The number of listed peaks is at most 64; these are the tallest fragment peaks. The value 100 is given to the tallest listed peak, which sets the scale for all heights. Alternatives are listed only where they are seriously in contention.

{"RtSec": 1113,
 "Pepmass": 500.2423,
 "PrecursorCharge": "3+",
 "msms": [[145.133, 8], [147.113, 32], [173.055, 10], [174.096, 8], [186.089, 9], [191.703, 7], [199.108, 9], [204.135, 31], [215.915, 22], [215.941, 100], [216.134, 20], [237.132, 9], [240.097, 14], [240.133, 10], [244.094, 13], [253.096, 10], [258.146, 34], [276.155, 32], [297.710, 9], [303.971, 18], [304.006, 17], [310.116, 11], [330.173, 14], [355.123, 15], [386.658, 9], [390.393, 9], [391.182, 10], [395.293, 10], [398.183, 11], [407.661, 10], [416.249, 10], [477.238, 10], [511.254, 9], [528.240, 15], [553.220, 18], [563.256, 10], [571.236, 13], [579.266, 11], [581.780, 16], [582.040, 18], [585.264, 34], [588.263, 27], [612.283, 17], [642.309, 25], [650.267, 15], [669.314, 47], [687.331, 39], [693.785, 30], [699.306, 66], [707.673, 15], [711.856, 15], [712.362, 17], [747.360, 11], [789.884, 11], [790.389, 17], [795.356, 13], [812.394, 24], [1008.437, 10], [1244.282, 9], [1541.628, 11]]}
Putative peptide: SKEDQVLNGHDEK
Probability: 0.99
Other contenders: n/a
Theoretical neutral mass: 1497.7059 Da; Intensity explained: 44%; Bonds covered: 9 of 12; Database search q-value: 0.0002; From protein: Poly(A) binding protein interacting protein 2B (PAIP2B, A0A3Q1NEJ5); Order not shown by the fragments: S1-K2, E3-Q5
Marked peaks: y1 at 147.113, y2 at 276.155, y3 at 391.182, y4 at 528.240, y5 at 585.264, y6 at 699.306, y7 at 812.394, b2 at 216.134, b5 at 588.263, b6 at 687.331, b11++ at 612.283, y2-H2O at 258.146, y7-NH3 at 795.356, y7-NH3++ at 398.183, y9-H2O++ at 511.254, b2-NH3 at 199.108, b5-NH3 at 571.236, b6-H2O at 669.314, b9-H2O++ at 477.238, int(DQ) at 244.094, int(GHD) at 310.116

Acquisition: The sample comes from Bos taurus. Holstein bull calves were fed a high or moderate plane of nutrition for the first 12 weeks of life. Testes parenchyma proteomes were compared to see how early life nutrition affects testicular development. Sample details: material: testes parenchyma. The proteins underwent trypsin digestion. The instrument in this experiment was Q Exactive; ions were fragmented by HCD.